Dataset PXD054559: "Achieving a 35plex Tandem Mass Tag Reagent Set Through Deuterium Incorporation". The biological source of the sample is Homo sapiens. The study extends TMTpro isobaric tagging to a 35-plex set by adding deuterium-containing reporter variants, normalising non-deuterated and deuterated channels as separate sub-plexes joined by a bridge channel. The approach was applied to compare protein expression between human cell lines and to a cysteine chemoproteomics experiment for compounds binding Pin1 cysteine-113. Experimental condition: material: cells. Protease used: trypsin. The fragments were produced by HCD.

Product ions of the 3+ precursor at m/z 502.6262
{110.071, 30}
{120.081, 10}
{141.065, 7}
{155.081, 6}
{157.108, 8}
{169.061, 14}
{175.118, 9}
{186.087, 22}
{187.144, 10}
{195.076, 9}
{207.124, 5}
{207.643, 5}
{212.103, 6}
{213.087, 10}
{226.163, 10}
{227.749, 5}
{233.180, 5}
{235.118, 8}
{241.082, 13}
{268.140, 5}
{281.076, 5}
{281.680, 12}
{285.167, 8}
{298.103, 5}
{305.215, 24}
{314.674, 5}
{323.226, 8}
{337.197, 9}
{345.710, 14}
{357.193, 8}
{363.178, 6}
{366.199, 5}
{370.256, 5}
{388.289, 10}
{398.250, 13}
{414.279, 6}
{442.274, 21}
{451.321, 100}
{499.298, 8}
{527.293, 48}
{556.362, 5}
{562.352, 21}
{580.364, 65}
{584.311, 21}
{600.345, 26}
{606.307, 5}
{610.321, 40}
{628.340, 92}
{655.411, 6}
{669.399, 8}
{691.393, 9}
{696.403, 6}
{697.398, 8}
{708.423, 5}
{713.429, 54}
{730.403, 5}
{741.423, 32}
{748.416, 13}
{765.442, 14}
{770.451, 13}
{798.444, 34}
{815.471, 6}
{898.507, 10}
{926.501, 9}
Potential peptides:
- RQLETLGQEK(tmtpro) [0.99]
Modifications: a TMTpro tag on K10
Precursor error: +2.2 ppm
Intensity explained: 66%
Source protein: Keratin, type II cytoskeletal 8 (KRT8, P05787)
Location: 149-158
Species: Homo sapiens
Neutral mass: 1504.857 Da
Fragment ions:
y1 451.321
y1²⁺ 226.163
y2 580.364
y3 708.423
y4 765.442
b2 285.167
b3 398.250
b4 527.293
b5 628.340
b5²⁺ 314.674
b6 741.423
b7 798.444
b8 926.501
y2-H2O 562.352
y2-H2O²⁺ 281.680
y3-NH3 691.393
y3-H2O²⁺ 345.710
y4-NH3 748.416
b2-NH3 268.140
a3 370.256
a4 499.298
a5 600.345
a6 713.429
a7 770.451
a8 898.507
internal GQ 186.087
whole tag 305.215